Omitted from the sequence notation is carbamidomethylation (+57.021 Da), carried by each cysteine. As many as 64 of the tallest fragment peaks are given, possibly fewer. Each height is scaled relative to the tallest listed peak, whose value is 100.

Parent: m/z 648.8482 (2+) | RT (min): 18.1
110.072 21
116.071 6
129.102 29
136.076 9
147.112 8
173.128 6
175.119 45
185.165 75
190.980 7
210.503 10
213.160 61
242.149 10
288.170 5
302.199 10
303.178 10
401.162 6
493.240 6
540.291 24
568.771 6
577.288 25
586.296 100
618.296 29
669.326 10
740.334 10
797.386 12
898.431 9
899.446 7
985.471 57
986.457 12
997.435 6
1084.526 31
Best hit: VLVSTQEHIDR [99%]
Mods: none
Elemental formula: C55H93N17O19
Calculated mass: 1295.6834 Da
Precursor mass error: -1.2 ppm
Explained intensity: 53%
Bond coverage: 7 of 10
From protein: Isocitrate lyase (PHATRDRAFT_51088, B7G518)
Protein positions: 267-277
Residues whose order the peaks leave open: V1-L2, H8-D10
Assignments: a2 at 185.165 | b2 at 213.160 | y8 at 985.471 | y1 at 175.119 | y9 at 1084.526 | y4 at 540.291 | imm(H) at 110.072 | y6 at 797.386 | y5 at 669.326 | y7 at 898.431 | y8²⁺ at 493.240

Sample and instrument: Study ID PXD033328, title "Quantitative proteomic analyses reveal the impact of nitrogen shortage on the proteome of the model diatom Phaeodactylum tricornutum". Biological source: Phaeodactylum tricornutum. Sample conditions: strain: Pt1 CCMP2561; material: cells; time: 7 days. Digest: trypsin. The instrument in this experiment was Q Exactive HF; ions were fragmented by HCD.